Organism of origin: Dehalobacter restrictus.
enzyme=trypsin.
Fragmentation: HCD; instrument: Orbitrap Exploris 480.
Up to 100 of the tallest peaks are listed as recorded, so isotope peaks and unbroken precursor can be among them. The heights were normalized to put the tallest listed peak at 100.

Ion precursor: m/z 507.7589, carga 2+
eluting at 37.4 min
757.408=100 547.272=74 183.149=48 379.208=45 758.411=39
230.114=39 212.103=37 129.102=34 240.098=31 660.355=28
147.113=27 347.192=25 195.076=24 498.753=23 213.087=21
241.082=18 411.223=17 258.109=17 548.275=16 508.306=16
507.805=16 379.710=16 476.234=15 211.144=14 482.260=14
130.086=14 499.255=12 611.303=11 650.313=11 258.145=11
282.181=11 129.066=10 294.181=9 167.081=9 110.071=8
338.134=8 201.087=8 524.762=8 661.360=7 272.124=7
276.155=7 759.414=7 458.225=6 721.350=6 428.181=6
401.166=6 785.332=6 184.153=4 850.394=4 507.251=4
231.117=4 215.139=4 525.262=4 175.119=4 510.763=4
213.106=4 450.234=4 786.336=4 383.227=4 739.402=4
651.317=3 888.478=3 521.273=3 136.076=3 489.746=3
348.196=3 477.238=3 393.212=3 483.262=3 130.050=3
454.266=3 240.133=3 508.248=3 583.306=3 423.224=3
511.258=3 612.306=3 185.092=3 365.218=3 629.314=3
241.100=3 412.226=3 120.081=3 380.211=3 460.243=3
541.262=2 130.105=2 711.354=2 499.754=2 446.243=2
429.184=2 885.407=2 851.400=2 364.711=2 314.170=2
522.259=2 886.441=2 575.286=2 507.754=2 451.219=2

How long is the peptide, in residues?
9 amino acid residues.

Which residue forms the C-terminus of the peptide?
It is lysine (K).

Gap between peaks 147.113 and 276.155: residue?
Gap of 129.042 observed, consistent with residue mass 129.043 for glutamate (E).

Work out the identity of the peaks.
y1-H2O 129.102
y1-NH3 130.086
y1-H2O+i 130.105
y1 147.113
internal PI-CO 183.149
internal PI-CO+i 184.153
internal AE 201.087
internal PI 211.144
a2 230.114
a2+i 231.117
b2-H2O 240.098
b2-NH3 241.082
b2-H2O+i 241.100
b2 258.109
y2-H2O 258.145
internal AEA 272.124
y2 276.155
internal PIA 282.181
internal IAE 314.170
b3-NH3 338.134
y3 347.192
y3+i 348.196
y7²⁺ 379.208
y7²⁺+i 379.710
y7²⁺+2i 380.211
internal AEAE 401.166
internal EPIA 411.223
internal EPIA+i 412.226
b4-H2O 450.234
b4-NH3 451.219
y4-H2O 458.225
y4 476.234
y4+i 477.238
internal PIAEA 482.260
internal PIAEA+i 483.262
precursor-H2O²⁺ 498.753
precursor-H2O²⁺+i 499.255
precursor-H2O²⁺+2i 499.754
precursor²⁺ 507.754
b5-H2O 521.273
b5-NH3 522.259
y5 547.272
y5+i 548.275
internal PIAEAE 611.303
internal PIAEAE+i 612.306
b6-H2O 650.313
b6-H2O+i 651.317
y6 660.355
y6+i 661.360
b7-H2O 721.350
y7-H2O 739.402
y7 757.408
y7+i 758.411
y7+2i 759.414
b8-H2O 850.394
b8-H2O+i 851.400

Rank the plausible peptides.
QEPIAEAEK
Reliability: very high

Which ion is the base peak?
m/z 757.408 = y7; the last 7 residues (PIAEAEK), charge 1+.